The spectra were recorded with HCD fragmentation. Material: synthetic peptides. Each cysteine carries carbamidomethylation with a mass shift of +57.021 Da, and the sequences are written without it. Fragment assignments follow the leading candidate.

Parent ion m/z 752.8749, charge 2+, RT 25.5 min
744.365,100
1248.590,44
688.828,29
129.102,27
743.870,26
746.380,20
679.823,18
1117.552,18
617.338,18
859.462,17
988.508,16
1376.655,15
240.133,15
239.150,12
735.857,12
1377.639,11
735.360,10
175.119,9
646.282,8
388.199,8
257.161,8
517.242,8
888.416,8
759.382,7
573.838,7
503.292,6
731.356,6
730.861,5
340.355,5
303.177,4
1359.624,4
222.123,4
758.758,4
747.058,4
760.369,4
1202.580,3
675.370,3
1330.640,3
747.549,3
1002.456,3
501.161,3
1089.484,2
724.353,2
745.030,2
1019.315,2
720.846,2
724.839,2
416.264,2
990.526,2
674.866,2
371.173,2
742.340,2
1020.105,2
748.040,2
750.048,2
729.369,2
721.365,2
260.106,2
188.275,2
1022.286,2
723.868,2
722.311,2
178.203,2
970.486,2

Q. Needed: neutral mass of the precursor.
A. 1503.735 Da. Working: subtract the proton mass 1.00728 from the m/z, then multiply by 2.

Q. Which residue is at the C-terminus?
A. That is arginine (R).

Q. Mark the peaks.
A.
175.119 y1
239.150 b2-H2O
240.133 b2-NH3
257.161 b2
260.106 QM internal
303.177 y2
371.173 b3-NH3
388.199 b3
416.264 y3
503.292 y4
517.242 b4
617.338 y5
646.282 b5
679.823 y11-H2O^2+
688.828 y11^2+
742.340 b6-NH3
743.870 parent-H2O^2+
744.365 parent-NH3^2+
746.380 y6
759.382 b6
859.462 y7
888.416 b7
970.486 y8-H2O
988.508 y8
1002.456 b8
1089.484 b9
1117.552 y9
1202.580 b10
1248.590 y10
1330.640 b11
1359.624 y11-NH3
1376.655 y11

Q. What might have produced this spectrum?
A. KQMEELENSLQR
Probability correct: 0.99

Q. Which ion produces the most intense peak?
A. m/z 744.365: parent-NH3^2+, the whole peptide after loss of ammonia.

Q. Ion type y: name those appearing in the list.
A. y1, y2, y3, y4, y5, y6, y7, y8, y9, y10 and y11.

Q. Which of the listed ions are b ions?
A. b2, b3, b4, b5, b6, b7, b8, b9, b10 and b11.